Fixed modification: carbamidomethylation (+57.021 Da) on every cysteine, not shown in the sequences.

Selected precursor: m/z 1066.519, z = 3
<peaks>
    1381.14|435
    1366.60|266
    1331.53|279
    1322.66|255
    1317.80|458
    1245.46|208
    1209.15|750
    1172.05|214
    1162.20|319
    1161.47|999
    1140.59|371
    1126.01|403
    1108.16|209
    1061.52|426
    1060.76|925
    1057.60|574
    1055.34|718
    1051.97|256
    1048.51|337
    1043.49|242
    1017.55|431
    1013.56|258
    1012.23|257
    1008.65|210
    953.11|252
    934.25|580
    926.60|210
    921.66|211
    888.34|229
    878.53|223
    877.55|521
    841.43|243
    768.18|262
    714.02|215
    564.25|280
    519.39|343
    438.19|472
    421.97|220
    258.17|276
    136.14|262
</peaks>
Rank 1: ASGANYAFHKESGRFQDTGPQAPVGSVYQK
How sure: low
Assigned peaks: 136.14: immonium Y, 258.17: y2-17, 438.19: y3, 519.39: y4-18, 564.25: b6, 877.55: y8, 878.53: y8 isotope, 934.25: b17^2, 1060.76: precursor-18^3, 1126.01: b21^2, 1161.47: b22^2, 1245.46: b12-18, 1317.80: y24^2, 1331.53: y13 or b26^2, 1381.14: b27^2

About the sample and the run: In terms of species, the sample is from Sus scrofa domesticus. The sample: strain: Duroc; material: seminal plasma extracellular vesicles; method: nano-LC C18, Orbitrap Fusion Lumos, positive mode, data-dependent acquisition. Peptides were produced with trypsin as the protease. Precursors were fragmented using HCD. MS2 resolution: low (0.5 m/z tolerance).